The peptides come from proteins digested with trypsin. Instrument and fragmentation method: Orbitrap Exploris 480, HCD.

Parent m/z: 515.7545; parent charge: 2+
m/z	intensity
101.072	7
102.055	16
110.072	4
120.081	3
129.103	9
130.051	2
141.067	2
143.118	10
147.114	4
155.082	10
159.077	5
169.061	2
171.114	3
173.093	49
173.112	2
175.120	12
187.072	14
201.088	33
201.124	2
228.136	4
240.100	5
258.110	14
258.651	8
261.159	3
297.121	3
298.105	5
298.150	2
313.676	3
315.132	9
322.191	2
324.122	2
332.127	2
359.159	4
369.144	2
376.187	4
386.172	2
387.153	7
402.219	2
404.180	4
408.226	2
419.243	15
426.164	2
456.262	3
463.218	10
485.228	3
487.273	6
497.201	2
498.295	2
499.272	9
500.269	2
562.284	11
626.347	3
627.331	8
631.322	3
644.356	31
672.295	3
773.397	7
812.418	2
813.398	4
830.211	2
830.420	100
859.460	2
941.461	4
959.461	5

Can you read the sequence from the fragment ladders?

With a charge of 2+, the precursor at m/z 515.7545 amounts to 1029.494 Da as a neutral molecule.

y series, read from the C-terminus, starting from water plus a proton (19.018):
y1 175.120: +156.102 = R
y2 322.191: +147.071 = F
y3 419.243: +97.052 = P
y5 644.356: +225.113 = a gap that fits P + Q (order open)
y6 773.397: +129.041 = E
y7 830.420: +57.023 = G
y8 959.461: +129.041 = E
Remaining mass between the last y ion and MH+: 71.04 = A

b ions read from the N-terminal end; the starting point is a proton (1.007):
b2 201.088: +200.081 = a gap that fits A + E, or C + P (order open)
b3 258.110: +57.022 = G
b4 387.153: +129.043 = E

Combined: AEGE<gap 225.113>PFR. These steps give only the mass of each gap.

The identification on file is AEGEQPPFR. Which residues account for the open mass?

QP weighs 225.111, for the gap of 225.113.
Peptide mass: 1029.488 Da (calculated).

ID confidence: 0.99
Assignments: 830.42 [y7]; 173.09 [a2]; 201.09 [b2]; 644.36 [y5]; 102.06 [imm. E]; 419.24 [y3]; 187.07 [internal-EG]; 258.11 [b3]; 175.12 [y1]; 315.13 [internal-GEQ]; 499.27 [y4-17]; 627.33 [y5-17]; 258.65 [y4^2+]; 387.15 [b4]; 773.40 [y6]; 101.07 [imm. Q]; 959.46 [y8]; 159.08 [internal-EG-28]; 240.10 [b3-18]; 813.40 [y7-17]; 359.16 [a4]; 941.46 [y8-18]; 120.08 [imm. F]; 297.12 [internal-GEQ-18]; 322.19 [y2]; 402.22 [y3-17]; 169.06 [internal-EG-18]; 369.14 [b4-18]; 497.20 [b5-18]